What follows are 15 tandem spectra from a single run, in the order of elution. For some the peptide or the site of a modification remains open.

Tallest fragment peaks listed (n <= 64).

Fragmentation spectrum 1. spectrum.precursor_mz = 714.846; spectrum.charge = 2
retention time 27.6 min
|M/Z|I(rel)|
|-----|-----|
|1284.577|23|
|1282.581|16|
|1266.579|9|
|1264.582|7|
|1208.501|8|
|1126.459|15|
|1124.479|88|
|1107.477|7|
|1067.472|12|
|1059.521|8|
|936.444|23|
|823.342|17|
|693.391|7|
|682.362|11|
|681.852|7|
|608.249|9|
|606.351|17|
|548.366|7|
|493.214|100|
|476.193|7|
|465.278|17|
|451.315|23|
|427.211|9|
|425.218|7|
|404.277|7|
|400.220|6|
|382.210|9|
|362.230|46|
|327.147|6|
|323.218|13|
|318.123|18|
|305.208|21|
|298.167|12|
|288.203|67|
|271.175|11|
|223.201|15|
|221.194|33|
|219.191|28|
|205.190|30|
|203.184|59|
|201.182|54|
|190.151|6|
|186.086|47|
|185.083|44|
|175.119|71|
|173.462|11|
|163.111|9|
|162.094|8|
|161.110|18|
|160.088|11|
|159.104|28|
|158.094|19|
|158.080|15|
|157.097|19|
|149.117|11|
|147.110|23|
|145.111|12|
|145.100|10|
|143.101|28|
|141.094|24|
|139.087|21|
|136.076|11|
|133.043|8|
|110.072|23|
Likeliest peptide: [iTRAQ8plex]-GMLSQDGTC[Carbamidomethyl]R (prob. 99%)
Annotation:
y(1) +R	175.119
y(4) +GTC[Carbamidomethyl]	493.214
y(5) +D	608.249
y(7) +SQ	823.342
y(9) +ML	1067.472
b(1) +[iTRAQ8plex]-G	362.230
b(3) +ML	606.351
b(4) +S	693.391
y(1)-NH3	158.094
y(2)-NH3	318.123
y(4)-NH3	476.193
a(2)	465.278
imm(C(cam))	133.043

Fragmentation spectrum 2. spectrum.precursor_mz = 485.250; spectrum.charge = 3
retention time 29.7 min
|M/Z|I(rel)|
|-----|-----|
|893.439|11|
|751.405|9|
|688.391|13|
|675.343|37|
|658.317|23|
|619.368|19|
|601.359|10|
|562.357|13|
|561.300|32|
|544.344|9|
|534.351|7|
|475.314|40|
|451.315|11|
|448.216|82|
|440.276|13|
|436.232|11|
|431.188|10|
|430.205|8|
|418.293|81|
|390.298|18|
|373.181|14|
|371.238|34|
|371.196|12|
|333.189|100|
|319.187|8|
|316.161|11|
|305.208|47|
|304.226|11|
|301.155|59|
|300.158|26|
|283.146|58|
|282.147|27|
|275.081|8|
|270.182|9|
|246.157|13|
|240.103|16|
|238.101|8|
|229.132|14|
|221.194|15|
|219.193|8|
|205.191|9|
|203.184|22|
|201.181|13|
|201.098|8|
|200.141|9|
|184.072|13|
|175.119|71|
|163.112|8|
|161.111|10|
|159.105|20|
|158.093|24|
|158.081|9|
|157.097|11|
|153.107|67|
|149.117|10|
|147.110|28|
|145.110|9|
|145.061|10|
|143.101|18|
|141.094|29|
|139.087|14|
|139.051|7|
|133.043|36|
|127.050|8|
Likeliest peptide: [iTRAQ8plex]-IGSGC[Carbamidomethyl]NLDSAR (prob. 99%)
Annotation:
y(1) +R	175.119
y(2) +A	246.157
y(3) +S	333.189
y(4) +D	448.216
y(5) +L	561.300
y(6) +N	675.343
b(2) +[iTRAQ8plex]-IG	475.314
b(3) +S	562.357
b(4) +G	619.368
b(6) +C[Carbamidomethyl]N	893.439
y(1)-NH3	158.093
y(2)-NH3	229.132
y(3)-NH3	316.161
y(4)-H2O	430.205
y(4)-NH3	431.188
y(6)-NH3	658.317
b(3)-H2O	544.344
b(4)-H2O	601.359
a(1)	390.298
a(3)	534.351
internal-GS-H2O	127.050
internal-GS	145.061
internal-C[Carbamidomethyl]N	275.081
imm(C(cam))	133.043

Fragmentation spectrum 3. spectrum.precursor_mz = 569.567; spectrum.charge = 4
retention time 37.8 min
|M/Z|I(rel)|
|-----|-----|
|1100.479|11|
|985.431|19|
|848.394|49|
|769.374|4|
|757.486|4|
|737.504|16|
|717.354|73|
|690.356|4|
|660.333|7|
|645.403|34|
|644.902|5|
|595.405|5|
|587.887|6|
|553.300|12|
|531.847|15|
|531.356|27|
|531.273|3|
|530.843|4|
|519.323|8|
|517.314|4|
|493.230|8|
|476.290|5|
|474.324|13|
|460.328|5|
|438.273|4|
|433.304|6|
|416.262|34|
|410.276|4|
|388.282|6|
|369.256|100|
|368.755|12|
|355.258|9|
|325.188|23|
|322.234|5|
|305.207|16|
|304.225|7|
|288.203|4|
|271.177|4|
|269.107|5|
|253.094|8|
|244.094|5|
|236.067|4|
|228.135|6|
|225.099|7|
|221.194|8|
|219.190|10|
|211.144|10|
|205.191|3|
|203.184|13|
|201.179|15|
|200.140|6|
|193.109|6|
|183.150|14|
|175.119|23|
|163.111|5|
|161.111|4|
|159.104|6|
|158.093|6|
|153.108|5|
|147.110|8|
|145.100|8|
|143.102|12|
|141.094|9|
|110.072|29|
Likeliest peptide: [iTRAQ8plex]-K[iTRAQ8plex]PLNIDHMGEDQLR at M+1 (prob. 99%)
Annotation:
y(1) +R	175.119
y(2) +L	288.203
y(3) +Q	416.262
y(5) +ED	660.333
y(6) +G	717.354
y(7) +M	848.394
y(8)++ +H	493.230
y(9) +D	1100.479
y(13)++	769.374
b(1) +[iTRAQ8plex]-K[iTRAQ8plex]	737.504
b(1)++	369.256
b(3)++ +PL	474.324
b(4)++ +N	531.356
b(5)++ +I	587.887
b(6)++ +D	645.403
b(7)+++ +H	476.290
y(1)-NH3	158.093
y(2)-NH3	271.177
internal-PL-CO	183.150
internal-LN-CO	200.140
internal-PL	211.144
internal-DH-CO	225.099
internal-LN	228.135
internal-DQ	244.094
internal-DH	253.094
internal-HM	269.107
internal-PLN	325.188
internal-PLNI	438.273
internal-PLNID	553.300
internal-PLNIDH	690.356
imm(H)	110.072

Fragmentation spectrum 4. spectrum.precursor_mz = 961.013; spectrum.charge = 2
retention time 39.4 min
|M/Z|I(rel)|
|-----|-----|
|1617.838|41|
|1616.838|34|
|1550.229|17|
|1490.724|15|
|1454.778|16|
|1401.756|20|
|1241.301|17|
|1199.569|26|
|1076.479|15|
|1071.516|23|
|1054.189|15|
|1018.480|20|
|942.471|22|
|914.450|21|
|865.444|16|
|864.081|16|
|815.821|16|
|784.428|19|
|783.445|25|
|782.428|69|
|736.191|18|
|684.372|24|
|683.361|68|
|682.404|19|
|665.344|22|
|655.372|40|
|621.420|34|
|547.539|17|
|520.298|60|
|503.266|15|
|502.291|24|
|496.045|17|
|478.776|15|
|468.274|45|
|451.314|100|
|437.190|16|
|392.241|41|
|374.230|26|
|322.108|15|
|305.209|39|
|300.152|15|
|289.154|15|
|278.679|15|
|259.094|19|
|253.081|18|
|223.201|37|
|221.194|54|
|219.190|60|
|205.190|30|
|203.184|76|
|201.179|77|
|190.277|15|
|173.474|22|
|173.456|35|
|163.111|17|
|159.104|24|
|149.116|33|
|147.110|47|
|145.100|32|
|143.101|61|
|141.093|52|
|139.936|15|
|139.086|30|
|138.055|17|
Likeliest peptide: [iTRAQ8plex]-SQYVC[Carbamidomethyl]EQTGLK[iTRAQ8plex] (prob. 99%)
Annotation:
y(1) +K[iTRAQ8plex]	451.314
y(3) +GL	621.420
b(1) +[iTRAQ8plex]-S	392.241
b(2) +Q	520.298
b(3) +Y	683.361
b(4) +V	782.428
b(7) +C[Carbamidomethyl]EQ	1199.569
b(2)-H2O	502.291
b(3)-H2O	665.344
a(3)	655.372
intact tag	305.209

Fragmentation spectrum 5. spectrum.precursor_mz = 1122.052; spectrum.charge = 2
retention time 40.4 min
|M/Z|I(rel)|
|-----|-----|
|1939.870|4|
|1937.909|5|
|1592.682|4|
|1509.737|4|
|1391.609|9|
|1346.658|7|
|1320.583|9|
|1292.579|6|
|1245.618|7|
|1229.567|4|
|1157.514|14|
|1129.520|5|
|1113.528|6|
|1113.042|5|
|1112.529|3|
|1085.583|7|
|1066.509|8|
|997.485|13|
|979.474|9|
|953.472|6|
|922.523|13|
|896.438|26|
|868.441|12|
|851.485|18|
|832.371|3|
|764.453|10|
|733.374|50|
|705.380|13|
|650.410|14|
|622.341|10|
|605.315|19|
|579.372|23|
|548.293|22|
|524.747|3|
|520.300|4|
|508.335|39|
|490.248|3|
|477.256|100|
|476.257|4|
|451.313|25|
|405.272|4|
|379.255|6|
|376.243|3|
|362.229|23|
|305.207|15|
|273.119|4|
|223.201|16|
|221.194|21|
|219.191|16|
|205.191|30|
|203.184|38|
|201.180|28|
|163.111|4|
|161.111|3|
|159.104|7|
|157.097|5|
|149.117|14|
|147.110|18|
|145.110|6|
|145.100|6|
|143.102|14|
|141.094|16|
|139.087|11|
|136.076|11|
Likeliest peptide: [iTRAQ8plex]-GDAGQYTC[Carbamidomethyl]YASNAAGK[iTRAQ8plex] at M+1 (prob. 99%)
Annotation:
y(1) +K[iTRAQ8plex]	451.313
y(2) +G	508.335
y(3) +A	579.372
y(4) +A	650.410
y(5) +N	764.453
y(6) +S	851.485
y(7) +A	922.523
y(8) +Y	1085.583
y(9) +C[Carbamidomethyl]	1245.618
y(10) +T	1346.658
y(11) +Y	1509.737
b(1) +[iTRAQ8plex]-G	362.229
b(2) +D	477.256
b(3) +A	548.293
b(4) +G	605.315
b(5) +Q	733.374
b(6) +Y	896.438
b(7) +T	997.485
b(8) +C[Carbamidomethyl]	1157.514
b(9) +Y	1320.583
b(10) +A	1391.609
b(12) +SN	1592.682
b(7)-H2O	979.474
a(3)	520.300
a(5)	705.380
a(6)	868.441
a(8)	1129.520
a(9)	1292.579
precursor-H2O++	1112.529
precursor-NH3++	1113.042
internal-ASN	273.119
imm(Y)	136.076

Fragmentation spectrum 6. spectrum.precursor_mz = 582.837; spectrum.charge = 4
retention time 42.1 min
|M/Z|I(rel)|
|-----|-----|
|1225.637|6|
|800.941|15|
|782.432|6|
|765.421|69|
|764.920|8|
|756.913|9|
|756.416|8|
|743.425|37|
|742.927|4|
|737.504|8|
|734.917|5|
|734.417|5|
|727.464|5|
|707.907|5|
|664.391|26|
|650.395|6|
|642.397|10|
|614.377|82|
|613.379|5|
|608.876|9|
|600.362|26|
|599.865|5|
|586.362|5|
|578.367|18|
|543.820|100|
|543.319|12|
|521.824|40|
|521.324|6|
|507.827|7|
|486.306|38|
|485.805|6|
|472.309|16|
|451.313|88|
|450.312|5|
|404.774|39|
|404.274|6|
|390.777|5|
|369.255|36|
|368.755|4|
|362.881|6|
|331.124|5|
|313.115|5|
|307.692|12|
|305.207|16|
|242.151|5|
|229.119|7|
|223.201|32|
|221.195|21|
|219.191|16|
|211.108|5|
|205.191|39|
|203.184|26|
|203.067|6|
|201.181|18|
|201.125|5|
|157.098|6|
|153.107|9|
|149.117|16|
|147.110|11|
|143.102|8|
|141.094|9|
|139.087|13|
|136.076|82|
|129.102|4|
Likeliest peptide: [iTRAQ8plex]-K[iTRAQ8plex]AYDLQSDAIYK[iTRAQ8plex] at M+1 (prob. 50%) or [iTRAQ8plex]-K[iTRAQ8plex]AYDLQSDALYK[iTRAQ8plex] at M+1 (prob. 50%)
Annotation under the best match:
y(1) +K[iTRAQ8plex]	451.313
y(2) +Y	614.377
y(2)++	307.692
y(3) +I	727.464
b(1) +[iTRAQ8plex]-K[iTRAQ8plex]	737.504
b(1)++	369.255
b(2)++ +A	404.774
b(3)++ +Y	486.306
b(4)++ +D	543.820
b(5)++ +L	600.362
b(6)++ +Q	664.391
b(7)++ +S	707.907
b(8)++ +D	765.421
b(9)++ +A	800.941
b(8)-H2O++	756.416
b(8)-NH3++	756.913
internal-SD	203.067
internal-QSD	331.124
imm(Y)	136.076

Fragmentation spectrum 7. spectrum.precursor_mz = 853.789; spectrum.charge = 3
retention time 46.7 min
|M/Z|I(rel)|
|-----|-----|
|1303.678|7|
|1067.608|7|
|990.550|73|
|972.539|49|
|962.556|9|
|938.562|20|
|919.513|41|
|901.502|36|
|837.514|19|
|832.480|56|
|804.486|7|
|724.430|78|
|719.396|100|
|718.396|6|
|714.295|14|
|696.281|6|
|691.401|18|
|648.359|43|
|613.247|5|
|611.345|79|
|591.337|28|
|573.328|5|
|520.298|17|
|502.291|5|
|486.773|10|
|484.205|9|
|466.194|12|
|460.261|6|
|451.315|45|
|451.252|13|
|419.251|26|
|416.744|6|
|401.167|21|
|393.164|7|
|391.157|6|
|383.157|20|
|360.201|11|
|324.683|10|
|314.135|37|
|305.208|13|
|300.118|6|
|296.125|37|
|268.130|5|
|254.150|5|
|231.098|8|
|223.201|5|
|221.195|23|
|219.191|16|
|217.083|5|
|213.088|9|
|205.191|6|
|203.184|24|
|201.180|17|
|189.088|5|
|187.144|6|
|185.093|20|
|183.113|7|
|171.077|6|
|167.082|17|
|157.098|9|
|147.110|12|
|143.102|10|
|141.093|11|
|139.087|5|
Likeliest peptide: [iTRAQ8plex]-NTAGAISAPSESTETIIC[Carbamidomethyl]K[iTRAQ8plex] at M+1 (prob. 99%)
Annotation:
y(1) +K[iTRAQ8plex]	451.315
y(2) +C[Carbamidomethyl]	611.345
y(3) +I	724.430
y(4) +I	837.514
y(5) +T	938.562
y(6) +E	1067.608
b(1) +[iTRAQ8plex]-N	419.251
b(2) +T	520.298
b(3) +A	591.337
b(4) +G	648.359
b(5) +A	719.396
b(6) +I	832.480
b(7) +S	919.513
b(8) +A	990.550
b(11) +PSE	1303.678
b(2)-H2O	502.291
b(3)-H2O	573.328
b(7)-H2O	901.502
b(8)-H2O	972.539
a(5)	691.401
a(6)	804.486
a(8)	962.556
internal-PS-CO	157.098
internal-PS-H2O	167.082
internal-ST-H2O	171.077
internal-PS	185.093
internal-ST	189.088
internal-TE-H2O	213.088
internal-SE	217.083
internal-TE	231.098
internal-PSE-H2O	296.125
internal-PSE	314.135
internal-PSES	401.167

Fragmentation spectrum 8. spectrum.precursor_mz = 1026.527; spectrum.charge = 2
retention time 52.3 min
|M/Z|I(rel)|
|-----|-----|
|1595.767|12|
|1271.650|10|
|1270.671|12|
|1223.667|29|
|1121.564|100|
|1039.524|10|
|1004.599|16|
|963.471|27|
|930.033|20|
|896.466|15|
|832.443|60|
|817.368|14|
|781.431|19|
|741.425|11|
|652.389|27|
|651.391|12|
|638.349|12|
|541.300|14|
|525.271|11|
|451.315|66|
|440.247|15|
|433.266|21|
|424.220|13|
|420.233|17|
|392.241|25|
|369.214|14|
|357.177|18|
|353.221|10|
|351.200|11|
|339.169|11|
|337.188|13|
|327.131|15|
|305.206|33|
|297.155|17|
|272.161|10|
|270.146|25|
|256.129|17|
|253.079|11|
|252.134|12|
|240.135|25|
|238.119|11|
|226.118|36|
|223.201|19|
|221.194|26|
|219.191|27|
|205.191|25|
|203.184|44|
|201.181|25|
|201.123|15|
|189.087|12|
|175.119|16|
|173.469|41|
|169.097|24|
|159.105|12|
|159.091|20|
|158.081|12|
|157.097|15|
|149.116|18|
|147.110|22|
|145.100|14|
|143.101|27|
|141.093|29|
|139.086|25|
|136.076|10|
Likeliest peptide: TSVSLAWSVPQDEGGSK[iTRAQ8plex] (prob. 90%)
Annotation:
y(1) +K[iTRAQ8plex]	451.315
y(4) +GGS	652.389
y(5) +E	781.431
y(6) +D	896.466
y(8) +PQ	1121.564
b(2) +TS	189.087
b(3)-H2O	270.146
b(4)-H2O	357.177
b(6)-H2O	541.300
internal-SLA	272.161
imm(W)	159.091

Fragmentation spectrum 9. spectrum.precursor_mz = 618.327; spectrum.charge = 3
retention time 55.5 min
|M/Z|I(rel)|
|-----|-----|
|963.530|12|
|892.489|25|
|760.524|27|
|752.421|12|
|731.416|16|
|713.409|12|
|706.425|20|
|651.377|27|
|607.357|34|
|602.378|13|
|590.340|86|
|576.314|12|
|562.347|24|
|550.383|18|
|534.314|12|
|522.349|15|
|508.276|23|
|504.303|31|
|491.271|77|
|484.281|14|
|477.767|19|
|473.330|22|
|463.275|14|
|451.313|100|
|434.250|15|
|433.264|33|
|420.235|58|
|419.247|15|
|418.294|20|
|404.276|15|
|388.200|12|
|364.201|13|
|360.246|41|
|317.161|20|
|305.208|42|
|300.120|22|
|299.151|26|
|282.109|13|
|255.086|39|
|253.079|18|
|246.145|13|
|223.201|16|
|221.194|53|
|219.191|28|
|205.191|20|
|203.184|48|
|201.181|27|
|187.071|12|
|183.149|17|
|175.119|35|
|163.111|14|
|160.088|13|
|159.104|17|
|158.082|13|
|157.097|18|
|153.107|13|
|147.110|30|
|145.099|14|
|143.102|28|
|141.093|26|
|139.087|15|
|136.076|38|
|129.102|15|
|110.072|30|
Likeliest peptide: [iTRAQ8plex]-DAVPSDAGEVVFSVR at M+1 (prob. 99%)
Annotation:
y(1) +R	175.119
y(5)	607.357
y(6) +V	706.425
y(8) +GE	892.489
y(9) +A	963.530
b(1) +[iTRAQ8plex]-D	420.235
b(2) +A	491.271
b(3) +V	590.340
a(2)	463.275
a(3)	562.347
internal-PSD-H2O	282.109
internal-PSD	300.120

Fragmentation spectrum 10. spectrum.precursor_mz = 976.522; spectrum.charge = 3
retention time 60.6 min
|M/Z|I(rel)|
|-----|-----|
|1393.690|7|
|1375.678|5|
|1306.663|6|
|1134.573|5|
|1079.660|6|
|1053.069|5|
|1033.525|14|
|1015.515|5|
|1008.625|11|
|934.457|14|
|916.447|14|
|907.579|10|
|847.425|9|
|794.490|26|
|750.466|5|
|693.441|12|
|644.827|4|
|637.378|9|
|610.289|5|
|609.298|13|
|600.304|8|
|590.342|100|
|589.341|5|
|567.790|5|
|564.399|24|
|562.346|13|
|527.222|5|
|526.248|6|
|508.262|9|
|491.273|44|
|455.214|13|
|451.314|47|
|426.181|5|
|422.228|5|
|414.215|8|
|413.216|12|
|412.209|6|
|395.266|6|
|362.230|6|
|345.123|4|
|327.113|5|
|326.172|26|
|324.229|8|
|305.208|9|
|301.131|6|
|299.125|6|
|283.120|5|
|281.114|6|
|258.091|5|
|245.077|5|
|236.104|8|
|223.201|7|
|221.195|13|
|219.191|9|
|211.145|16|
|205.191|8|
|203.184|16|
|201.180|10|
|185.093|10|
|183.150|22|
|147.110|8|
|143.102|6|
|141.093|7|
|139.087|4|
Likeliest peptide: [iTRAQ8plex]-GEVPC[Carbamidomethyl]SVTTASPLDEATLTELK[iTRAQ8plex] at M+1 (prob. 99%)
Annotation:
y(1) +K[iTRAQ8plex]	451.314
y(2) +L	564.399
y(3) +E	693.441
y(4) +T	794.490
y(5) +L	907.579
y(6) +T	1008.625
y(7) +A	1079.660
b(1) +[iTRAQ8plex]-G	362.230
b(2) +E	491.273
b(3) +V	590.342
b(5) +PC[Carbamidomethyl]	847.425
b(6) +S	934.457
b(7) +V	1033.525
b(8) +T	1134.573
b(10) +TA	1306.663
b(11) +S	1393.690
b(6)-H2O	916.447
b(7)-H2O	1015.515
b(11)-H2O	1375.678
a(3)	562.346
internal-PL-CO	183.150
internal-SP	185.093
internal-PL	211.145
internal-DE	245.077
internal-PC[Carbamidomethyl]	258.091
internal-EVP	326.172
internal-PC[Carbamidomethyl]S-H2O	327.113
internal-PC[Carbamidomethyl]S	345.123
internal-PLDE	455.214
internal-PLDEA	526.248

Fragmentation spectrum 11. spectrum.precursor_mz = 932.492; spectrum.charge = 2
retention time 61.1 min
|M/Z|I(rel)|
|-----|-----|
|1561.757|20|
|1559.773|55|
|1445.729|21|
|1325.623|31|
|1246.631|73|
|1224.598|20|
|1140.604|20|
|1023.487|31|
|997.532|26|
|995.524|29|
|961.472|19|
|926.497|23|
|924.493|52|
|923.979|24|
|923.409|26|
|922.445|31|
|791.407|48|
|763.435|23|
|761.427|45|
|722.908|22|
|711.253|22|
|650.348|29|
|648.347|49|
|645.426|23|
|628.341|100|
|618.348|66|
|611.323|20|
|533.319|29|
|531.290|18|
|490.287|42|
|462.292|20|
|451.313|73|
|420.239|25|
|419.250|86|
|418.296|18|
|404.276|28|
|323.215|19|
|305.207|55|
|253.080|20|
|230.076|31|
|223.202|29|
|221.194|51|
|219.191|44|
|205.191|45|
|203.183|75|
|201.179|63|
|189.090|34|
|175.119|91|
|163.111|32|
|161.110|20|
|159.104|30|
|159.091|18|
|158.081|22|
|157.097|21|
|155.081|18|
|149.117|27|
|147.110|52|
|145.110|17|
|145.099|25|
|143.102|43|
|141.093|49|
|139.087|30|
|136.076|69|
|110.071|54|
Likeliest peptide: no confident match

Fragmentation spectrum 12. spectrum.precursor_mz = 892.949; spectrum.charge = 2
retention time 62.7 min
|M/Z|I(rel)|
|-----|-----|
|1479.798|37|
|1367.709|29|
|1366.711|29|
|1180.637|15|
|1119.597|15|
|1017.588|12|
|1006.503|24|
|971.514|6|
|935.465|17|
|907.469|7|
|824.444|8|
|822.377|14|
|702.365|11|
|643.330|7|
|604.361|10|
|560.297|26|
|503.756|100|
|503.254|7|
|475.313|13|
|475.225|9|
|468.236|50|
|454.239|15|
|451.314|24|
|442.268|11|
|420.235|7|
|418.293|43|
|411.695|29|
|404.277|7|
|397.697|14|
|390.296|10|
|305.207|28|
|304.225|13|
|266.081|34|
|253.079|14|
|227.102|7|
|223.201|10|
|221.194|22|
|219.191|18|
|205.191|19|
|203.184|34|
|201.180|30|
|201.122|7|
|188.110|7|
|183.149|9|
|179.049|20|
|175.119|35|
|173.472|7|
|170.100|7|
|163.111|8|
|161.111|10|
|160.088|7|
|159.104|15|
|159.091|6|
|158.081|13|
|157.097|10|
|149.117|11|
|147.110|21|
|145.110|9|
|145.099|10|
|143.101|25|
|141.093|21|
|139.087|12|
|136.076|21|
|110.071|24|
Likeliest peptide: [iTRAQ8plex]-HC[Carbamidomethyl]GYLALVTSLSC[Carbamidomethyl] (prob. 99%)
Annotation:
y(1) +C[Carbamidomethyl]	179.049
y(2) +S	266.081
b(1) +[iTRAQ8plex]-H	442.268
b(4) +C[Carbamidomethyl]GY	822.377
b(5) +L	935.465
b(6) +A	1006.503
b(6)++	503.756
b(7) +L	1119.597
b(7)++	560.297
a(5)	907.469
imm(H)	110.071
imm(Y)	136.076

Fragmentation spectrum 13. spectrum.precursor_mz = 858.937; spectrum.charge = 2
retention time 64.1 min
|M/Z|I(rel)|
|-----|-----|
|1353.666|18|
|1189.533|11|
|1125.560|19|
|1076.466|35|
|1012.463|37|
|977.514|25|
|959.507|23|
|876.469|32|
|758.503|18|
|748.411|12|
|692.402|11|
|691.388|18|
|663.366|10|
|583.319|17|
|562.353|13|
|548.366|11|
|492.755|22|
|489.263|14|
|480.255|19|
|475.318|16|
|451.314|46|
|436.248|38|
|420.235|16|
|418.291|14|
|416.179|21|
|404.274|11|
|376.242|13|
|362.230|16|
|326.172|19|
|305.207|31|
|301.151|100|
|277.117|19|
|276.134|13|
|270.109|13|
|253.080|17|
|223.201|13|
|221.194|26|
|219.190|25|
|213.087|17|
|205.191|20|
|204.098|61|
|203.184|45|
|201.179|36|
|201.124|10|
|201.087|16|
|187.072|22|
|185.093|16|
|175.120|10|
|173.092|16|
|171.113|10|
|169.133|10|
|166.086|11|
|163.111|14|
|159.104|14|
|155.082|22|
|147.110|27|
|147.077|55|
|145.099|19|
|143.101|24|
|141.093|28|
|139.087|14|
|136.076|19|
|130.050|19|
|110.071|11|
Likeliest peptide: [iTRAQ8plex]-GLSEGQTFQVAEF (prob. 90%)
Annotation:
y(1) +F	166.086
b(1) +[iTRAQ8plex]-G	362.230
b(2) +L	475.318
b(3) +S	562.353
b(4) +E	691.388
b(5) +G	748.411
b(6) +Q	876.469
b(7) +T	977.514
y(2)-H2O	277.117
b(7)-H2O	959.507

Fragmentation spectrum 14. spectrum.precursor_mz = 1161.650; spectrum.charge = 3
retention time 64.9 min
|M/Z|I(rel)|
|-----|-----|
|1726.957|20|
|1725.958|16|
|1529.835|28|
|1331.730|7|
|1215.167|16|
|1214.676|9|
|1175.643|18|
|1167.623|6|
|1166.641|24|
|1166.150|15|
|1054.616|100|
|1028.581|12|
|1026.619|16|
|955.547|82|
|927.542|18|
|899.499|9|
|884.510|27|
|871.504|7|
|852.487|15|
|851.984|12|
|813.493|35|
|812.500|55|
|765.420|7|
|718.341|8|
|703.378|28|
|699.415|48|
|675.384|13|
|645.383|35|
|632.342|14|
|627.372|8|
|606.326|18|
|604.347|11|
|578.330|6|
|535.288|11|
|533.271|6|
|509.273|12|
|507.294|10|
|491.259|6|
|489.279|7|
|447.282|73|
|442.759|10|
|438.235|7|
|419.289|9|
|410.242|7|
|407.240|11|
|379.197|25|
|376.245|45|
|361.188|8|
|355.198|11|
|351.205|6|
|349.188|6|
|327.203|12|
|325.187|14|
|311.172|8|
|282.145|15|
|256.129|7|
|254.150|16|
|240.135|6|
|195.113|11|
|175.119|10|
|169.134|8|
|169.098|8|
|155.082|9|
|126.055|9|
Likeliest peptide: [iTRAQ8plex]-AAPTPAAAVPPPSPGVAPVPTGVFTDIPISNIR at M+1 (prob. 99%)
Annotation:
y(1) +R	175.119
y(4) +SNI	489.279
y(6) +PI	699.415
y(7) +I	812.500
y(8) +D	927.542
y(9) +T	1028.581
y(10) +F	1175.643
y(12) +GV	1331.730
y(14)++ +PT	765.420
y(16) +PV	1725.958
y(23)++	1166.150
y(24)++ +P	1214.676
b(1) +[iTRAQ8plex]-A	376.245
b(2) +A	447.282
b(4) +PT	645.383
b(6) +PA	813.493
b(7) +A	884.510
b(8) +A	955.547
b(9) +V	1054.616
b(14)	1529.835
b(4)-H2O	627.372
a(2)	419.289
a(9)	1026.619
internal-PG	155.082
internal-AP	169.098
internal-PP	195.113
internal-PAA	240.135
internal-PGV	254.150
internal-PTG	256.129
internal-PPS	282.145
internal-PAAA	311.172
internal-PGVA	325.187
internal-VPTG	355.198
internal-PPPS	379.197
internal-PAAAV	410.242
internal-PTPAA	438.235
internal-PAAAVP	507.294
internal-PTPAAA	509.273
internal-PPPSPG	533.271
internal-PPSPGV	535.288
y(16) isotope	1726.957

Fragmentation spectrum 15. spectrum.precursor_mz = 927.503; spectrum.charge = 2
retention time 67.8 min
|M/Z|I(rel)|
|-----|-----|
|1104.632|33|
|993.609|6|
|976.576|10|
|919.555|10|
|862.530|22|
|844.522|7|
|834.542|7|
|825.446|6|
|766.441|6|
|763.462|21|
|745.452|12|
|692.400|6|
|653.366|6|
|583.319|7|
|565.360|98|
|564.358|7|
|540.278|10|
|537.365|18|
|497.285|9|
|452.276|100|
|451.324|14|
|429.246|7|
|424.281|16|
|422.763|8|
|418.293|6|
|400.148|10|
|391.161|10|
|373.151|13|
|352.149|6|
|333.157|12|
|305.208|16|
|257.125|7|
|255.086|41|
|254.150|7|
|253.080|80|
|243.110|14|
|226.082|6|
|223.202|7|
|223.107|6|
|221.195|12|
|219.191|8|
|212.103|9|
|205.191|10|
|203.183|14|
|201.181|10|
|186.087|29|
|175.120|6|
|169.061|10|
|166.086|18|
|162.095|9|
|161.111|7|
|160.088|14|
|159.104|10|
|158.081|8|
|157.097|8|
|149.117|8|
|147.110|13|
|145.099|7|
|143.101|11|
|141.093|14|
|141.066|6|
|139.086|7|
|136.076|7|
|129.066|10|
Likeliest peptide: [iTRAQ8plex]-FLPTVGGQLGTAGQGF (prob. 99%)
Annotation:
y(1) +F	166.086
y(2) +G	223.107
b(1) +[iTRAQ8plex]-F	452.276
b(2) +L	565.360
b(4) +PT	763.462
b(5) +V	862.530
b(6) +G	919.555
b(7) +G	976.576
b(8) +Q	1104.632
y(3)-H2O	333.157
y(4)-NH3	391.161
b(4)-H2O	745.452
b(5)-H2O	844.522
a(1)	424.281
a(2)	537.365
a(5)	834.542
internal-AG	129.066
internal-VG	157.097
internal-GQ	186.087
internal-GGQ	243.110
internal-AGQ	257.125
internal-PTVGGQ	540.278

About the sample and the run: The specimen is from Sus scrofa domesticus. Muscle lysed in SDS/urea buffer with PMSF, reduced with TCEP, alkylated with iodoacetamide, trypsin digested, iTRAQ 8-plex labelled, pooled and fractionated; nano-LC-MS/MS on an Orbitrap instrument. Sample details: run type: fraction series; strain: Duroc x Landrace x Large White crossbred; material: longissimus dorsi skeletal muscle; multiplexed diets: control (1.31% lysine), lysine deficiency (0.83% lysine), lysine rescue, pooled reference; fraction: 12. Proteins were subjected to digestion with trypsin. Spectra were acquired by HCD fragmentation; the instrument was Orbitrap Fusion.